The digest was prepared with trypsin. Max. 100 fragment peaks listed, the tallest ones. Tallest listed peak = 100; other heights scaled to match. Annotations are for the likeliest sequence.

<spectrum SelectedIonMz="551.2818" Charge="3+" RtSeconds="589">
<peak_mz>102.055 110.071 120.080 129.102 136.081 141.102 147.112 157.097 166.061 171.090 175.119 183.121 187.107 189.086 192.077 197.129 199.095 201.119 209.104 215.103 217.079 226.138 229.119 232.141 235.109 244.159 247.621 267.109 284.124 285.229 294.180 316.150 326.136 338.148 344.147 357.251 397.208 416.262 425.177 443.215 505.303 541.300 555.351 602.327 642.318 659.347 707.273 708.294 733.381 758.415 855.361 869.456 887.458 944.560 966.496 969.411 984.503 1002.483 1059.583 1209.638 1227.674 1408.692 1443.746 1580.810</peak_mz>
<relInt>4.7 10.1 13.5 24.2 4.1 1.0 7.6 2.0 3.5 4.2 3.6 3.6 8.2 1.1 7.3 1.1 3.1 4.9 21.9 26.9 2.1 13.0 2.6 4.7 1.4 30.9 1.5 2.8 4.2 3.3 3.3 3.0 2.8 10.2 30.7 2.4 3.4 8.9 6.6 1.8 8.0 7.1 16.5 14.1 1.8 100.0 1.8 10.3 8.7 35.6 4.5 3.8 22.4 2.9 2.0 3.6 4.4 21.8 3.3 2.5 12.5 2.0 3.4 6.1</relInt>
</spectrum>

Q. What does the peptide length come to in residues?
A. 15 residues in total.

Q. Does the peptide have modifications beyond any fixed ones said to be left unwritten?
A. None to report.

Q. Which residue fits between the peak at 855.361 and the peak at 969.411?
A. The spacing of 114.050 matches asparagine (N), whose residue mass is 114.043.

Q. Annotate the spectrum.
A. y1-H2O (129.102), b2 (209.104), y5 (555.351), F immonium (120.080), y11 (1227.674), b7 (708.294), b3 (338.148), H immonium (110.071), y1 (147.112), b4 (425.177), y14 (1580.810), E immonium (102.055), b8 (855.361), int. PAD (284.124), b9 (969.411), y13 (1443.746), y9 (1059.583), y8 (944.560), y3 (357.251), b13 (1408.692)

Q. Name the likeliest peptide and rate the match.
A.
1. AHESPADFNKPTLPK - highly likely
Looks chimeric with: VDEVGGEALGR, charge 2, m/z 551.28; its peaks: y1 (175.119), b2 (215.103), y2 (232.141), b3 (344.147), y4 (416.262), b4 (443.215), y6 (602.327), y7 (659.347), y8 (758.415), y9 (887.458), y10 (1002.483)